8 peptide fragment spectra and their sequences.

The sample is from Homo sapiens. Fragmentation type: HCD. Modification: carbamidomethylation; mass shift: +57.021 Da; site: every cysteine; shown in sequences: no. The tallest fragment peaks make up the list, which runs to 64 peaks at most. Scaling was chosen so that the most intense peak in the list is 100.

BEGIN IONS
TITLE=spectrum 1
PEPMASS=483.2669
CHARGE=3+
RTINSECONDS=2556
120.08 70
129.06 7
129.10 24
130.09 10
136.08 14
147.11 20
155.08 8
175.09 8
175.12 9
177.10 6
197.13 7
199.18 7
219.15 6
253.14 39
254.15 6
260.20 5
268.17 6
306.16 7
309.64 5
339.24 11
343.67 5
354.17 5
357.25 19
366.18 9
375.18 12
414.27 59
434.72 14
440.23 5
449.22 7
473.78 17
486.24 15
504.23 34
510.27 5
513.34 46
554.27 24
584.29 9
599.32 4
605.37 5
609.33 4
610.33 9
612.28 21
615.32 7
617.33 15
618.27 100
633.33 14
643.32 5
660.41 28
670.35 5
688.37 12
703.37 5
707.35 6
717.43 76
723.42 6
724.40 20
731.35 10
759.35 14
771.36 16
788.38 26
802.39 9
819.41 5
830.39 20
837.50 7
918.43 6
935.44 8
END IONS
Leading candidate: RM[Oxidation]AENLGFVGPLK (almost certain, 99%)
Theoretical neutral mass: 1446.7653 Da
Error: +9.3 ppm
Explained intensity: 60%
Bonds covered: 9 of 12
Neutral mass: 1446.779 Da
Peaks accounted for:
ion	m/z
immonium F	120.08
y1-H2O+	129.10
y1-NH3+	130.09
y1+	147.11
GP internal	155.08
VGP internal	254.15
y2+	260.20
GPL internal	268.17
b5++	309.64
y3-H2O+	339.24
y3+	357.25
b6++	366.18
b3+	375.18
y4+	414.27
b4-CH4SO+	440.23
y5+	513.34
b5-CH4SO+	554.27
b5+	618.27
y6+	660.41
y7+	717.43
b6+	731.35
b7-NH3+	771.36
b7+	788.38
b8-NH3+	918.43
b8+	935.44

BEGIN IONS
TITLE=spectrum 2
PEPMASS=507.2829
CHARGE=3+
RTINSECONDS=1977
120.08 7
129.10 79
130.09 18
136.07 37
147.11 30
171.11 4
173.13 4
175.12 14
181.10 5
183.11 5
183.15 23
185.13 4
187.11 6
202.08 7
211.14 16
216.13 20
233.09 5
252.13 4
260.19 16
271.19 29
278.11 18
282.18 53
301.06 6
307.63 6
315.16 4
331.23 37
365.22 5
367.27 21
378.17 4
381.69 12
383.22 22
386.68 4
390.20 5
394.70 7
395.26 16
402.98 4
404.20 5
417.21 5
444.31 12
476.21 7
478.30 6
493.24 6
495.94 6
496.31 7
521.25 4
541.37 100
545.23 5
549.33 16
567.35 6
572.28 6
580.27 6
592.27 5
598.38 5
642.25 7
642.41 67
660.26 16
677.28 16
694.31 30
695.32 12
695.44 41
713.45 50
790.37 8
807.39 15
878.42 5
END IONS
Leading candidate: SKYNSNLATPIAIK (almost certain, 99%)
Theoretical neutral mass: 1518.8406 Da
Error: -9.0 ppm
Explained intensity: 78%
Bonds covered: 11 of 13
Neutral mass: 1518.827 Da
Peaks accounted for:
ion	m/z
y1-H2O+	129.10
y1-NH3+	130.09
immonium Y	136.07
y1+	147.11
b3-H2O++	181.10
PI-CO internal	183.15
LA internal	185.13
NS internal	202.08
PI internal	211.14
b2+	216.13
y2+	260.19
y5++	271.19
YN internal	278.11
PIA internal	282.18
SNL internal	315.16
y3+	331.23
LATP internal	383.22
PIAI internal	395.26
b7++	404.20
y4+	444.31
b4-NH3+	476.21
b4+	493.24
y5+	541.37
b5+	580.27
y6+	642.41
b6-NH3+	677.28
b6+	694.31
y7-H2O+	695.44
y7+	713.45
b7-NH3+	790.37
b7+	807.39
b8+	878.42

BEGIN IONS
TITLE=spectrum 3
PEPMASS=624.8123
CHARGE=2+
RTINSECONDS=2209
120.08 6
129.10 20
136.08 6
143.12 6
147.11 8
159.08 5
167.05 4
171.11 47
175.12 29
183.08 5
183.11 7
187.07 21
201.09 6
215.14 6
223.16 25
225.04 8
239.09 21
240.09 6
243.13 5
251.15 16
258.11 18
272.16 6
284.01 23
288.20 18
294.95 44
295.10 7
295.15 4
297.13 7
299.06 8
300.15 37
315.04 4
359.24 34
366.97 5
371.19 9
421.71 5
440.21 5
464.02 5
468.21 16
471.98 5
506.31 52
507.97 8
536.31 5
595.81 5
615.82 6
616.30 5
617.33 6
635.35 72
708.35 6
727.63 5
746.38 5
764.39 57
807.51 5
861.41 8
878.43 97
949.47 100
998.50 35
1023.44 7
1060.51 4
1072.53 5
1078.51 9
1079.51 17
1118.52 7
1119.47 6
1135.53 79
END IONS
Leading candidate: LGEANEEFALR (almost certain, 99%)
Theoretical neutral mass: 1247.6146 Da
Error: -3.7 ppm
Explained intensity: 68%
Bonds covered: 10 of 10
Neutral mass: 1247.610 Da
Peaks accounted for:
ion	m/z
immonium F	120.08
a2+	143.12
GE-CO internal	159.08
b2+	171.11
y1+	175.12
EA-H2O internal	183.08
GE internal	187.07
EA internal	201.09
GEA internal	258.11
a3+	272.16
y2+	288.20
b3+	300.15
y3+	359.24
b4+	371.19
b5-NH3+	468.21
y4+	506.31
parent-NH3++	616.30
y5-H2O+	617.33
y5+	635.35
y6-H2O+	746.38
y6+	764.39
y7-NH3+	861.41
y7+	878.43
y8+	949.47
y9-H2O+	1060.51
y9+	1078.51
y10-NH3+	1118.52
y10+	1135.53

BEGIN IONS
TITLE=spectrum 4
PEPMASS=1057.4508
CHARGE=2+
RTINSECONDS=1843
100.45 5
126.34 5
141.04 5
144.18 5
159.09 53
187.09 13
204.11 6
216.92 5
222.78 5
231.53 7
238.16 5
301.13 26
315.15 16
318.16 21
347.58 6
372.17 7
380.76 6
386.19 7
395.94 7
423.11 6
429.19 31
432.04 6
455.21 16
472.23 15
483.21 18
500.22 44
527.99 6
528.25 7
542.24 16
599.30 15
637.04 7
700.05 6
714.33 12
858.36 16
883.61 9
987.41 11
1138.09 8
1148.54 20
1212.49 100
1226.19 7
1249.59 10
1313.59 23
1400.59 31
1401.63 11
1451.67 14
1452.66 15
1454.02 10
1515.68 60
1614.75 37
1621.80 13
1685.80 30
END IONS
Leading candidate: GGWQAVDSTPQENSDGM[Oxidation]YR (highly likely, 90%)
Theoretical neutral mass: 2112.8807 Da
Error: +3.0 ppm
Explained intensity: 49%
Bonds covered: 8 of 18
Neutral mass: 2112.887 Da
Peaks accounted for:
ion	m/z
immonium W	159.09
b3+	301.13
WQ internal	315.15
GWQ internal	372.17
WQA internal	386.19
b4+	429.19
a5+	472.23
b5-NH3+	483.21
b5+	500.22
y4+	542.24
b6+	599.30
b7+	714.33
y7+	858.36
y10+	1212.49
y12+	1400.59

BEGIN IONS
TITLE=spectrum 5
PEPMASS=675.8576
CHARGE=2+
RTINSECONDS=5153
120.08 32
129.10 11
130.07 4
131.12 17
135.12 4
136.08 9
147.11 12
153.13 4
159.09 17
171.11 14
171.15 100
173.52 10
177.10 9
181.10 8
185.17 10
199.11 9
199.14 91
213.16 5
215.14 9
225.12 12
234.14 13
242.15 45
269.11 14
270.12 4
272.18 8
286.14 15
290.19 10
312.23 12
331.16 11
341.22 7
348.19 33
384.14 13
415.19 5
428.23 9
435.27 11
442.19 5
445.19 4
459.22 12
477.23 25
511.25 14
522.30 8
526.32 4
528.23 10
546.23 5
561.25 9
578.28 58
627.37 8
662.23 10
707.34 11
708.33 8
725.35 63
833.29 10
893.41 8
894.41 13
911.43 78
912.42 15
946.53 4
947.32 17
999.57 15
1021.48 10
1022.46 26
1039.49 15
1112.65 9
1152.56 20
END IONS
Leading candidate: VVLQWFTENSK (almost certain, 99%)
Theoretical neutral mass: 1349.6980 Da
Error: +2.0 ppm
Explained intensity: 68%
Bonds covered: 9 of 10
Neutral mass: 1349.701 Da
Peaks accounted for:
ion	m/z
immonium F	120.08
y1-H2O+	129.10
y1+	147.11
immonium W	159.09
a2+	171.15
VL-CO internal	185.17
b2+	199.14
VL internal	213.16
y2+	234.14
LQ internal	242.15
b3+	312.23
y3-NH3+	331.16
VLQ internal	341.22
y3+	348.19
LQW internal	428.23
y4-H2O+	459.22
y4+	477.23
y8-H2O++	511.25
y5-NH3+	561.25
y5+	578.28
y6-NH3+	708.33
y6+	725.35
y7-H2O+	893.41
y7+	911.43
y8-NH3+	1022.46
y8+	1039.49
y9+	1152.56

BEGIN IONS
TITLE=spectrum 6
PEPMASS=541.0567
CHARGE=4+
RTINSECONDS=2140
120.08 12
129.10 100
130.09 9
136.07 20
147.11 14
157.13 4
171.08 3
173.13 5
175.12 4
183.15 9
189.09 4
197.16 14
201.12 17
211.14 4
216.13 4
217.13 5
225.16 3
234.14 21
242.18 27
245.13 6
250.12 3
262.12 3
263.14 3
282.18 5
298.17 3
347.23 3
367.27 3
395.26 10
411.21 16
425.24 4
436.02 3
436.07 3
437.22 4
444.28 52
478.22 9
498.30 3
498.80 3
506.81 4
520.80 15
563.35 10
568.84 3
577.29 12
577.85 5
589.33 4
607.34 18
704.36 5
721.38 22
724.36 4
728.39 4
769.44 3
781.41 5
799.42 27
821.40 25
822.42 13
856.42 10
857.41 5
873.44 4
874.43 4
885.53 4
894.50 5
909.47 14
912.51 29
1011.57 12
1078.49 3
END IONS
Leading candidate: KIPSTKNSIALVSTNYPLSK (almost certain, 99%)
Theoretical neutral mass: 2160.2154 Da
Error: -8.2 ppm
Explained intensity: 51%
Bonds covered: 10 of 19
Neutral mass: 2160.198 Da
Peaks accounted for:
ion	m/z
y1-H2O+	129.10
y1-NH3+	130.09
immonium Y	136.07
y1+	147.11
y2-H2O+	216.13
b2-NH3+	225.16
y2+	234.14
b2+	242.18
IPS internal	298.17
y3+	347.23
y4+	444.28
b10++	520.80
b11-NH3++	568.84
y5-H2O+	589.33
y5+	607.34
y6-NH3+	704.36
y6+	721.38
y7+	822.42
y8+	909.47

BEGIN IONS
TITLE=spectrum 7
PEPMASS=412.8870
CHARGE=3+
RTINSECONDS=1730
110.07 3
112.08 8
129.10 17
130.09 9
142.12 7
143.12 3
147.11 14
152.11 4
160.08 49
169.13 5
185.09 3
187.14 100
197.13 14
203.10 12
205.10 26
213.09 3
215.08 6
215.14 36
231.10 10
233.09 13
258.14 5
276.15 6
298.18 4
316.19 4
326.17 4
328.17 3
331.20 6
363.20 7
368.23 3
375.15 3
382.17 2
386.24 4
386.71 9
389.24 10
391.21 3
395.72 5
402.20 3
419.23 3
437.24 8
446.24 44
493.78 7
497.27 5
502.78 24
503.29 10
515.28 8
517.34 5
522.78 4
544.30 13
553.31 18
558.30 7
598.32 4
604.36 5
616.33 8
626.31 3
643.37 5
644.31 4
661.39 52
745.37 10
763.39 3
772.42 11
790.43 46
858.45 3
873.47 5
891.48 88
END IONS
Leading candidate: MTLTEGSKLEK (almost certain, 99%)
Theoretical neutral mass: 1235.6431 Da
Error: -3.2 ppm
Explained intensity: 79%
Bonds covered: 10 of 10
Neutral mass: 1235.639 Da
Peaks accounted for:
ion	m/z
y1-H2O+	129.10
y1-NH3+	130.09
y1+	147.11
TL-CO internal	187.14
TL-H2O internal	197.13
TE-CO internal	203.10
a2+	205.10
TE-H2O internal	213.09
b2-H2O+	215.08
TL internal	215.14
TE internal	231.10
b2+	233.09
y2-H2O+	258.14
y2+	276.15
TLT-H2O internal	298.18
TLT internal	316.19
b3-H2O+	328.17
y6++	331.20
TEGS internal	375.15
GSKL internal	386.24
y7-H2O++	386.71
y3+	389.24
y7++	395.72
EGSK internal	402.20
y8-H2O++	437.24
y8++	446.24
y9-H2O++	493.78
y9++	502.78
y4+	517.34
y10-H2O++	544.30
y10++	553.31
y5+	604.36
y6-H2O+	643.37
y6+	661.39
y7-H2O+	772.42
y7+	790.43
y8-H2O+	873.47
y8+	891.48

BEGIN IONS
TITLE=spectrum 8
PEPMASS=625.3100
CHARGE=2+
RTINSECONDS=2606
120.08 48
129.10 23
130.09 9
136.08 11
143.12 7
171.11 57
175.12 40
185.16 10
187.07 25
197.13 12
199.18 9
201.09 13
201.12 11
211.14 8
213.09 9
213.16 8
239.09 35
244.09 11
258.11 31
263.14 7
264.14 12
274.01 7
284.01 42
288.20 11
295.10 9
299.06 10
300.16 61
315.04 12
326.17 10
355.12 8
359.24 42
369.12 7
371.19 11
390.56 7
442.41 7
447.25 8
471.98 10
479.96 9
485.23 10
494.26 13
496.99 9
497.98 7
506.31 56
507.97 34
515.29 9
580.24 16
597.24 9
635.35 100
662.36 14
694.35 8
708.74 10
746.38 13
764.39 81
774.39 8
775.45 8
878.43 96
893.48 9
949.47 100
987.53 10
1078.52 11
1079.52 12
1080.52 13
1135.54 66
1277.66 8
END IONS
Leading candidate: LGEANEEFALR as its M+1 isotope (highly likely, 90%)
Theoretical neutral mass: 1247.6146 Da
Explained intensity: 66%
Bonds covered: 10 of 10
Neutral mass: 1248.605 Da (M+1 peak)
Peaks accounted for:
ion	m/z
immonium F	120.08
a2+	143.12
b2+	171.11
y1+	175.12
GE internal	187.07
EA internal	201.09
NE internal	244.09
GEA internal	258.11
y2+	288.20
b3+	300.16
y3+	359.24
b4+	371.19
b5+	485.23
y4+	506.31
b6-NH3+	597.24
y5+	635.35
y6-H2O+	746.38
y6+	764.39
y7+	878.43
y8+	949.47
y9+	1078.52
y9+ iso1	1079.52
y9+ iso2	1080.52
y10+	1135.54